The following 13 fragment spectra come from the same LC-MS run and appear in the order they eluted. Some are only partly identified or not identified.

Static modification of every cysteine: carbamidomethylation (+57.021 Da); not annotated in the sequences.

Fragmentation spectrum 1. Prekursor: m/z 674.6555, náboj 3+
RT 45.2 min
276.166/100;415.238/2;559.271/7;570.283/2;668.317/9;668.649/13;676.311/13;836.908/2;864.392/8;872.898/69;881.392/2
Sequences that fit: {"NAYFNRDNHNAGVRDTR isolated at M+2": "about even, 55%"}
Precursor neutral mass: 2020.945 Da (M+2 peak)
Fragment ions:
276.166,y2
570.283,y10^2
668.317,precursor-NH3^3
668.649,precursor-NH3^3 isotope
864.392,b15-NH3^2
872.898,b15^2
881.392,b7

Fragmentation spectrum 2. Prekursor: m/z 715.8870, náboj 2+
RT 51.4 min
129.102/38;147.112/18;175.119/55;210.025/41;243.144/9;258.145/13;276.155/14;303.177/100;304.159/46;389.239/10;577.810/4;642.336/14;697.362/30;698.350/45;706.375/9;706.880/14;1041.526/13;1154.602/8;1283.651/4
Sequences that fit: {"KREEALNAELEK isolated at M+1": "highly likely, 90%"}
Precursor neutral mass: 1429.759 Da (M+1 peak)
Fragment ions:
129.102,y1-H2O
147.112,y1
258.145,y2-H2O
276.155,y2
389.239,y3
577.810,b10^2
642.336,b11^2
706.375,precursor-H2O^2
706.880,precursor-NH3^2
1041.526,b9
1154.602,b10
1283.651,b11

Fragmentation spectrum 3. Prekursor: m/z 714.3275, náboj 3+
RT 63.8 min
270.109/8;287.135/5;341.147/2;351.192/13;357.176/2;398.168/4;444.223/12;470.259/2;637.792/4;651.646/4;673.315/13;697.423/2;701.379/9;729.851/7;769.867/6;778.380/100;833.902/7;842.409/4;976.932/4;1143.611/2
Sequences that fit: {"GMGPDQPIASNADAN(deam)GRAQNR": "highly likely, 90%"}
Precursor neutral mass: 2139.961 Da
Fragment ions:
270.109,internal-GPD
341.147,internal-PDQ
351.192,y6^2
398.168,internal-GPDQ
444.223,y8^2
637.792,y12^2
651.646,y19^3
673.315,y13^2
701.379,y6
729.851,y14^2
769.867,y15-NH3^2
778.380,y15^2
833.902,y16-NH3^2
842.409,y16^2

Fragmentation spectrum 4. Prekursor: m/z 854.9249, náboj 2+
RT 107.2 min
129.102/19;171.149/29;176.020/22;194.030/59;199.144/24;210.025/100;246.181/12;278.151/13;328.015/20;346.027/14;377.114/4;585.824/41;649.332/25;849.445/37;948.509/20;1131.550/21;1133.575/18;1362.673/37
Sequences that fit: {"VVM(ox)GGDGQVSLGNTVMK isolated at M+1": "highly likely, 90%"}
Precursor neutral mass: 1707.835 Da (M+1 peak)
Fragment ions:
129.102,y1-H2O
171.149,a2
199.144,b2
278.151,y2
377.114,internal-M(ox)GGD
649.332,y6
849.445,y8
948.509,y9
1362.673,y14

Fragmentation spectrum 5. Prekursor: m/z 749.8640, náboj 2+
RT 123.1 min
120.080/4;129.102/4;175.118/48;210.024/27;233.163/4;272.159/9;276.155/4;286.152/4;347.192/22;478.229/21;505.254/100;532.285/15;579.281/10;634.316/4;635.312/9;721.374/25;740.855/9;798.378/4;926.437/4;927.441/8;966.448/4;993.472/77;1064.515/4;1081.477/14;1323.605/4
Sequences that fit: {"LFRDQFADAMQR isolated at M+1": "highly likely, 85%"}
Precursor neutral mass: 1497.713 Da (M+1 peak)
Fragment ions:
120.080,immonium F
175.118,y1
233.163,a2
286.152,y2-NH3
505.254,y4
532.285,b4
740.855,precursor-NH3^2
966.448,y8
993.472,b8
1064.515,b9
1081.477,y9
1323.605,b11

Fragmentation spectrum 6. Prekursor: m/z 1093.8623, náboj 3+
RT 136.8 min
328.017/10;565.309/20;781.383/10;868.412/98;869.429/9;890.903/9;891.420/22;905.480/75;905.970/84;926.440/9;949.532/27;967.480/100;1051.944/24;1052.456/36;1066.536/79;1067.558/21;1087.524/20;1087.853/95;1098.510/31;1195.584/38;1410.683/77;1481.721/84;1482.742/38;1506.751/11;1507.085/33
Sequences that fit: {"QTAM(ox)HSELHKQIDYVASQEVVSTDFVGSR isolated at M+1": "more likely than not, 70%", "QTAMHSELHKQIDYVSSQEVVSTDFVGSR isolated at M+1": "less likely, 20%"}
Another sequence also explains some of the peaks.
Precursor neutral mass: 3278.565 Da (M+1 peak)
Fragment ions under the best match:
565.309,y5
781.383,y7
868.412,y8
926.440,b16-NH3^2
967.480,y9
1066.536,y10
1087.524,precursor-H2O^3
1087.853,precursor-NH3^3
1098.510,b19-NH3^2
1195.584,y11
1410.683,y13
1481.721,y14

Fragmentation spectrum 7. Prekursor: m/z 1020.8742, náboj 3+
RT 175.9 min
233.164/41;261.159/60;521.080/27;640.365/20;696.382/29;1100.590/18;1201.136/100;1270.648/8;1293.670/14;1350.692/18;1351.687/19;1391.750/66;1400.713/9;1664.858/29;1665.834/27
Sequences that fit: {"LFVNGQPVAEQLVGSEPGTLGSAQLYKEK isolated at M+1": "about even, 55%"}
Precursor neutral mass: 3059.601 Da (M+1 peak)
Fragment ions:
233.164,a2
261.159,b2
696.382,y13^2
1201.136,y23^2
1293.670,y25^2
1350.692,y26^2
1391.750,y13
1664.858,y16

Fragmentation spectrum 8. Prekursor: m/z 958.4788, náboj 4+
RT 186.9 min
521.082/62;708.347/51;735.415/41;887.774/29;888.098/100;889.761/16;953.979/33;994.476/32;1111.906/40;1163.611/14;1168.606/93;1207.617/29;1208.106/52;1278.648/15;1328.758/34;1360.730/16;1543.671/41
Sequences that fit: {"ALALLNRDGEDPAQVDVRDEHVHDADELFAVVSGR isolated at M+2": "about even, 60%"}
Precursor neutral mass: 3829.886 Da (M+2 peak)
Fragment ions:
708.347,y13^2
735.415,y7
887.774,y24^3
994.476,b27^3
1163.611,y11
1168.606,b11
1207.617,b22^2
1278.648,y12

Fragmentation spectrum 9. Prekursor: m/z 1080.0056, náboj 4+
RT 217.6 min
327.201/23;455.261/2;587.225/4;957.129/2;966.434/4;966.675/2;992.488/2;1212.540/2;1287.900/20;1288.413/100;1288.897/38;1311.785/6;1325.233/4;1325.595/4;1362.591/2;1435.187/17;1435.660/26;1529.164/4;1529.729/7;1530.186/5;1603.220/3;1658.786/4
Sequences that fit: {"NVLQPMGWDAFGMPAENAAMKNNVAPAKWTYENIDYMK isolated at M+1": "less likely, 35%", "NVLQPMGWDAFGMPAENAAMKNNVAPAKWTFENIDYM(ox)K isolated at M+1": "less likely, 10%"}
Another sequence also explains some of the peaks.
Precursor neutral mass: 4315.993 Da (M+1 peak)
Fragment ions under the best match:
327.201,b3
455.261,b4
587.225,internal-PMGWD
957.129,y25^3
1287.900,y34^3
1362.591,y10
1435.187,y25^2
1658.786,y13

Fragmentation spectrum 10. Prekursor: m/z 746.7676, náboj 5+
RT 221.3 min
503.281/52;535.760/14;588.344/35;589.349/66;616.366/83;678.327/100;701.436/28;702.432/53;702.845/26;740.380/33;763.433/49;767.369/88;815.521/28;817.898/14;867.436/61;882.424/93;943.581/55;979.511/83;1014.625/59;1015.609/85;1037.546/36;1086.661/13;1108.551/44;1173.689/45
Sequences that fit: {"VMPSISHFHLGADIEEVQGQGSSTLEDTFIDQLK isolated at M+1": "about even, 60%"}
Precursor neutral mass: 3728.802 Da (M+1 peak)
Fragment ions:
503.281,y4
616.366,y5
763.433,y6
817.898,b15^2
882.424,b16^2
979.511,y8
1108.551,y9

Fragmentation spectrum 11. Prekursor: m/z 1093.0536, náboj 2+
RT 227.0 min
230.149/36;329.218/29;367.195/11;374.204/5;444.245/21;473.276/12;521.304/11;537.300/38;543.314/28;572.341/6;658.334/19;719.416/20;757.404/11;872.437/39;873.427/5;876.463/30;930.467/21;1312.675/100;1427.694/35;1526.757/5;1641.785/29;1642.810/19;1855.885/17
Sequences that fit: {"TKVDVDVDPWVYMVGLGYK isolated at M+1": "highly likely, 90%", "TKVDVDVDPWVYMVGIGYK isolated at M+1": "less likely, 5%"}
The sequence fits with Ile and with Leu.
Precursor neutral mass: 2184.093 Da (M+1 peak)
Fragment ions under the best match:
230.149,b2
329.218,b3
367.195,y3
444.245,b4
537.300,y5
543.314,b5
658.334,b6
757.404,b7
872.437,b8
930.467,y8
1312.675,y11
1427.694,y12
1526.757,y13
1641.785,y14
1855.885,y16

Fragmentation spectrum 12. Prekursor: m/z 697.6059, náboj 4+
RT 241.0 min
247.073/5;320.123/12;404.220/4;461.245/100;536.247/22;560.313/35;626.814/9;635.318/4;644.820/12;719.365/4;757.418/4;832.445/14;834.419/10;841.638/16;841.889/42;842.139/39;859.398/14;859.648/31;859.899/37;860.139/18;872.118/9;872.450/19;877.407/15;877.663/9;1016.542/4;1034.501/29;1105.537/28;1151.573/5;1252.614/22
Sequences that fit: {"TALAQYRELAAFAQFASDLDEATRK isolated at M+1": "more likely than not, 80%", "TALAQ(deam)YRELAAFAQFASDLDEATRK": "less likely, 5%"}
Either deamidation, or the instrument picked a heavier isotope.
Precursor neutral mass: 2786.394 Da (M+1 peak)
Fragment ions under the best match:
626.814,y11^2
719.365,y6
832.445,y7
834.419,y22^3
872.118,y23^3
872.450,y23^3 isotope
1034.501,y9
1105.537,y10
1151.573,y20^2
1252.614,y11

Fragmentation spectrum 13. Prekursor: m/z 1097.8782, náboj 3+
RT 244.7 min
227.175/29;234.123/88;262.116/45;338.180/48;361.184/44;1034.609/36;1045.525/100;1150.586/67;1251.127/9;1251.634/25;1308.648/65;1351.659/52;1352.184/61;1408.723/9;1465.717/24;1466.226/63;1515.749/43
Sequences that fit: {"NFVDLSDSIGDQIEEHLTQDPTHNLALIR isolated at M+1": "less likely, 25%", "NFVDLSDSIGDQ(deam)IEEHLTQDPTHNLALIR": "less likely, 5%", "NFVDLSDSIGDQIEEHLTQ(deam)DPTHNLALIR": "less likely, 5%"}
Precursor neutral mass: 3290.613 Da (M+1 peak)
Fragment ions under the best match:
227.175,internal-LI
234.123,a2
262.116,b2
361.184,b3
1034.609,y9
1150.586,y20^2
1351.659,y24^2
1465.717,y26^2
1466.226,y26^2 isotope

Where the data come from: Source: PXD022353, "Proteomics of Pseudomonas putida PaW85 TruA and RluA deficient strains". The biological source of the sample is Pseudomonas putida KT2440. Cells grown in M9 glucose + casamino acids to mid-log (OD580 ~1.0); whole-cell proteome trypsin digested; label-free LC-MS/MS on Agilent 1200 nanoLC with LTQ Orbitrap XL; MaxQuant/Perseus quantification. Sample details: strain: PaW85 (KT2440 isogenic); material: whole cells; genotype: wild type; medium: M9 glucose + casamino acids; time: mid-log phase. Digest: trypsin. The experiment used LTQ Orbitrap XL as its mass spectrometer.